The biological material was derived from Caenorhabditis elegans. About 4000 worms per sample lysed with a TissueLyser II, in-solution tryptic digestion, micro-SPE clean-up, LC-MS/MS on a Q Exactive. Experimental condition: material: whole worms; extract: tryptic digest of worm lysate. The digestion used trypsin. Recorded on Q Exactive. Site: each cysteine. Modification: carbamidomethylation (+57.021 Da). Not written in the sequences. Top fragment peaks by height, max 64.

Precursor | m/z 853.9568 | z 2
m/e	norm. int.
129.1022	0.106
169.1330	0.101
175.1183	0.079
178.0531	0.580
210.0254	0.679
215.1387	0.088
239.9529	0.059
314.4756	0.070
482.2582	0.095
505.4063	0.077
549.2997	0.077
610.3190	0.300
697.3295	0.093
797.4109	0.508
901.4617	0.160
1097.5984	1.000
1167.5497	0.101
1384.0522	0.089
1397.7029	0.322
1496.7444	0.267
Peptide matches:
#1 IPVGDQPVNIEEQIR - 0.99
Chemical formula: C74H123N21O25
Monoisotopic mass: 1705.8999 Da
Error: -0.5 ppm
Precursor neutral mass: 1705.899 Da
Peak identities: y1 175.1183, b5 482.2582, y9(2+) 549.2997, b6 610.3190, y14(2+) 797.4109, y7 901.4617, y9 1097.5984, y12 1397.7029, y13 1496.7444